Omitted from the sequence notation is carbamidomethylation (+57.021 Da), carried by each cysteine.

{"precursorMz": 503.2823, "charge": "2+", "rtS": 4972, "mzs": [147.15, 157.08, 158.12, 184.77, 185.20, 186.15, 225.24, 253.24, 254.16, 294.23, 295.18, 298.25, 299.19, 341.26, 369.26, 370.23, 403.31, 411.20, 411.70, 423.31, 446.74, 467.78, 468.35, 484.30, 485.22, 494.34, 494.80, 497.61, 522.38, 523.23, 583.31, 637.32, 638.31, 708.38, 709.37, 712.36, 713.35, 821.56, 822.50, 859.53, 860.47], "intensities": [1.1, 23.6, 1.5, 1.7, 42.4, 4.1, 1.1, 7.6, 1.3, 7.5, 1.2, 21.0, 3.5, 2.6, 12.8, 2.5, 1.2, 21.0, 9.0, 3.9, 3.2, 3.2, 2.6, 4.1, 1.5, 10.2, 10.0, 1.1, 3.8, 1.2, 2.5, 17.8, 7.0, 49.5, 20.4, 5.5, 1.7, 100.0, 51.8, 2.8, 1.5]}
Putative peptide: ALLADVEFK
Estimated confidence: 0.99
Calculated monoisotopic mass: 1004.5542 Da
Precursor error: -4.2 ppm
Protein match: Cytosol aminopeptidase domain-containing protein (AB1Y20_015781, A0AB34K1E9)
Position in protein: 687-695
Order not fixed by the main ion series: none
Fragment matches:
147.15 y1+
157.08 a2+
185.20 b2+
294.23 y2+
298.25 b3+
341.26 a4+
369.26 b4+
370.23 b4+ 13C
411.20 y7++
423.31 y3+
467.78 y8++
484.30 b5+
485.22 b5+ 13C
494.34 parent-H2O++
522.38 y4+
523.23 y4+ 13C
583.31 b6+
637.32 y5+
638.31 y5+ 13C
708.38 y6+
709.37 y6+ 13C
712.36 b7+
713.35 b7+ 13C
821.56 y7+
822.50 y7+ 13C
859.53 b8+
860.47 b8+ 13C

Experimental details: Source organism: Prymnesium parvum. Recorded for this sample: strain: 12B1; material: lyophilized cell pellet; extract: tryptic peptides (urea/SDS lysate). Digestion enzyme: trypsin. The mass spectrometer used was Orbitrap Fusion, with CID as the fragmentation method. Fragment m/z values are accurate only to about 0.5.